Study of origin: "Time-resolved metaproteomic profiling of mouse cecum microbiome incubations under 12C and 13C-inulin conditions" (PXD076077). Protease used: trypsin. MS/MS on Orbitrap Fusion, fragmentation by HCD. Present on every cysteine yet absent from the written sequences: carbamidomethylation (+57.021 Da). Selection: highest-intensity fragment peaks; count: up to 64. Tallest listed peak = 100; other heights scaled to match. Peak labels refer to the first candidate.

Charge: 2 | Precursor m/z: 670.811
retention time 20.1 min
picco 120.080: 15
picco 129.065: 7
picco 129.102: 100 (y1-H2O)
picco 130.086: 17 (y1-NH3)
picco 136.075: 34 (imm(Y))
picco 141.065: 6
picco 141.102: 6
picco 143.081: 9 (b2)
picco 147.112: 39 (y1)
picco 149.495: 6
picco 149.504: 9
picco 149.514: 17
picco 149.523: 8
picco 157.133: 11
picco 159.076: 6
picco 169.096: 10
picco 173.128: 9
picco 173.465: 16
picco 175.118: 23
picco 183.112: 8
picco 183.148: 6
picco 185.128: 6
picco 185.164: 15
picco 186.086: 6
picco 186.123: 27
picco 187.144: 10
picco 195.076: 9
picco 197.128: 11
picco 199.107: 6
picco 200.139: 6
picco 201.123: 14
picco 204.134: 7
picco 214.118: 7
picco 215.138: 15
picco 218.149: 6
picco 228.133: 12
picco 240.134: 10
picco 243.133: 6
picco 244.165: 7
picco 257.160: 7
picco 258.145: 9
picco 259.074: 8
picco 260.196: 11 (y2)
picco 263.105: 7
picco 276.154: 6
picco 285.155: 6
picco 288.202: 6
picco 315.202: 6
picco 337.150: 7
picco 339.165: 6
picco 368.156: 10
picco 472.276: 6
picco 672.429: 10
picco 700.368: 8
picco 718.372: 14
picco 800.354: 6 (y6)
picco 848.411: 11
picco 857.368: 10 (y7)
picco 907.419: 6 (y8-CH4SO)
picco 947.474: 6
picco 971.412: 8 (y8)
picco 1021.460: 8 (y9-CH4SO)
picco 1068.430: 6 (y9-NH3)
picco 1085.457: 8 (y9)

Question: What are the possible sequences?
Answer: AAINNGYDM[Oxidation]DIK (0.99)

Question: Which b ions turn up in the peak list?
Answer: b2.

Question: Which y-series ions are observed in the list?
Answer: y1, y2, y6, y7, y8 and y9.

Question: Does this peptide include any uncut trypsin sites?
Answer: No missed sites.

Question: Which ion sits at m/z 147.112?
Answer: You are looking at y1 at m/z 147.112, which corresponds to the last residue (K), charge 1+.